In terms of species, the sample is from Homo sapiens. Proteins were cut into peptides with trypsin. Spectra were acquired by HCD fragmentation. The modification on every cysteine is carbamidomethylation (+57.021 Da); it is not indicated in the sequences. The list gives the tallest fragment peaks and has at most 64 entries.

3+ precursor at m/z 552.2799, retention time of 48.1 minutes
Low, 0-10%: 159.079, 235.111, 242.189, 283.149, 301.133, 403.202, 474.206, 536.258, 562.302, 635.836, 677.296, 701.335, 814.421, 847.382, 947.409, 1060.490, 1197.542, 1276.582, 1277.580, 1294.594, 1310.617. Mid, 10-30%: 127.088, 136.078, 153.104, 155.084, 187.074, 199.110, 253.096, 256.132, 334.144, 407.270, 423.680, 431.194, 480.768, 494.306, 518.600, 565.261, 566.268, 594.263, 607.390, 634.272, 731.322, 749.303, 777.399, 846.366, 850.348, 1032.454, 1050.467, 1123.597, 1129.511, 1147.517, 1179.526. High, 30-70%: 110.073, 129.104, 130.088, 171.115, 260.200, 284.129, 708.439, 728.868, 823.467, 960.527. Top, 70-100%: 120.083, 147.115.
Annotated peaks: 147.115 -> y1 +K; 260.200 -> y2 +L; 407.270 -> y3 +F; 494.306 -> y4 +S; 607.390 -> y5 +L; 708.439 -> y6 +T; 823.467 -> y7 +N(deam); 960.527 -> y8 +H; 480.768 -> y8++; 1123.597 -> y9 +Y; 562.302 -> y9++; 635.836 -> y10++ +F; 728.868 -> y12++ +GE; 777.399 -> y13++ +P; 518.600 -> y13+++; 199.110 -> b2 +TP; 256.132 -> b3 +G; 947.409 -> b8; 474.206 -> b8++; 129.104 -> y1-H2O; 130.088 -> y1-NH3; 242.189 -> y2-H2O; 677.296 -> b6-H2O; 171.115 -> a2; 127.088 -> int(PG-CO); 155.084 -> int(PG); 159.079 -> int(GE-CO); 187.074 -> int(GE); 235.111 -> int(SF); 253.096 -> int(HN(deam)); 284.129 -> int(PGE); 301.133 -> int(YH); 334.144 -> int(GEF); 594.263 -> int(PGEFY); 731.322 -> int(PGEFYH); 110.073 -> imm(H); 120.083 -> imm(F); 136.078 -> imm(Y)
Putative IDs:
1. TPGEFYHN(deam)TLSFLK: very high, 99%
Modifications: deamidation on N8; Chemical formula: C78H111N17O23; Monoisotopic mass: 1653.8039 Da; Mass error: +8.4 ppm; Source protein: Tyrosine aminotransferase (TAT, P17735); Location: 334-347; Residues whose order the peaks leave open: none